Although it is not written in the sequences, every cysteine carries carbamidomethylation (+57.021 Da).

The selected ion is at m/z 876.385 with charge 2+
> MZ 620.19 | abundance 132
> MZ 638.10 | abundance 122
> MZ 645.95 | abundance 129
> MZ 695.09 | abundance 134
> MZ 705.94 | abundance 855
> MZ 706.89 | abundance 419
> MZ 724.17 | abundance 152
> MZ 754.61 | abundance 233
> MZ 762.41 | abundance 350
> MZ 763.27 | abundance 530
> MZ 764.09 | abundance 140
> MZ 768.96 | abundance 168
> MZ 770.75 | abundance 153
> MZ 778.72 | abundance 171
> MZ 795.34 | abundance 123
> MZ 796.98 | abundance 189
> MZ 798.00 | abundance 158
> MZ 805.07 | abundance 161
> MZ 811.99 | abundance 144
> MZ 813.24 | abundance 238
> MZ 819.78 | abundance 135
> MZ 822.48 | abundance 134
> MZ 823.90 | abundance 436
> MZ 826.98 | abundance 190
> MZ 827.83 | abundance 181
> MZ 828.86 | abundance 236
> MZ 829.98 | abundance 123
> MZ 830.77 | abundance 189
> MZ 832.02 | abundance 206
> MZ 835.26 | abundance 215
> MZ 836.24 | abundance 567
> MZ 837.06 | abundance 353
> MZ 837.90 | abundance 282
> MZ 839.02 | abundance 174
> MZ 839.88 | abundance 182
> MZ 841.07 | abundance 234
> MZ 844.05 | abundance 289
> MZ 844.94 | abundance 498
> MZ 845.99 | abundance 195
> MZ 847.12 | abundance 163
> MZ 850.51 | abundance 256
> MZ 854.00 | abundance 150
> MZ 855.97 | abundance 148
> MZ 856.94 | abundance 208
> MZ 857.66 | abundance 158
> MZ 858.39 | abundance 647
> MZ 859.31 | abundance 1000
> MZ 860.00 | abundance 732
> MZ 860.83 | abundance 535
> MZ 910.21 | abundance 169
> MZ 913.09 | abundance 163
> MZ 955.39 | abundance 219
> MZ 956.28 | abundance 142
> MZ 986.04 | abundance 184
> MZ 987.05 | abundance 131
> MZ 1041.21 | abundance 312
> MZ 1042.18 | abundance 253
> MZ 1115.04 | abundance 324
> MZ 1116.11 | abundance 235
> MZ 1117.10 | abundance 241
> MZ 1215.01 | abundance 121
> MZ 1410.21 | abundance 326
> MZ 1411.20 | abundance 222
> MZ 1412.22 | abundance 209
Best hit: VQNPVVEM[Oxidation]DGDEM[Oxidation]TR
Confidence in the match: 0.99
PTMs: oxidation on M8 and oxidation on M13
Elemental formula: C69H114N20O29S2
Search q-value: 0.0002
Residues the ladder does not order: P4-D9, G10-R15
Assignments: y6 724.17; y12++ 705.94; y13++ 763.27; y14++ 826.98

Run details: The sample was digested using trypsin. These are CID spectra. The fragment scans are low resolution (about ±0.5 m/z).